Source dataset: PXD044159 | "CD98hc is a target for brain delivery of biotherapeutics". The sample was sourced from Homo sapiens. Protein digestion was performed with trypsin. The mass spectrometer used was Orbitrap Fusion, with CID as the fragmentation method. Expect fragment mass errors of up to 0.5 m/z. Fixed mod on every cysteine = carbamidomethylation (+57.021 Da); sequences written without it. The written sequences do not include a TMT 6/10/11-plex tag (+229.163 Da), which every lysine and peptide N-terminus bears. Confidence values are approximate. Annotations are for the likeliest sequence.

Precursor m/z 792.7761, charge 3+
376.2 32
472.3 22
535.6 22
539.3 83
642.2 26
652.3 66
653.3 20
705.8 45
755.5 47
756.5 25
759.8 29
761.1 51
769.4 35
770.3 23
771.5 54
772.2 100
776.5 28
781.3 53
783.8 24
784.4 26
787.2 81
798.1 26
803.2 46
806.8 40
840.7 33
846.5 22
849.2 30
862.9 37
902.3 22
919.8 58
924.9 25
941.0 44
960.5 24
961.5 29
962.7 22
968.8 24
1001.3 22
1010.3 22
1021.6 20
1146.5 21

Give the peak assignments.
| m/z | ion |
|---|---|
| 376.2 | y1 |
| 539.3 | y2 |
| 652.3 | y3 |
| 846.5 | y5 |
| 960.5 | y6 |
| 761.1 | y11 2+ |
| 924.9 | y14 2+ |
| 472.3 | b2 |
| 642.2 | b4 |
| 755.5 | b5 |
| 862.9 | b14 2+ |
| 919.8 | b15 2+ |
| 1001.3 | b16 2+ |
| 771.5 | y4-H2O |
| 653.3 | y3 isotope |
| 756.5 | b5 isotope |

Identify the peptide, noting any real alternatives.
EIGLLTCEATVNGHLYK 90%

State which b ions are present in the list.
b2, b4, b5, b14, b15 and b16.

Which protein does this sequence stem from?
Vascular endothelial growth factor receptor 1 (FLT1, P17948), residues 201 to 217.

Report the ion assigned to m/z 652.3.
mz=652.3; ion=y3; description=the last 3 residues (LYK), charge 1+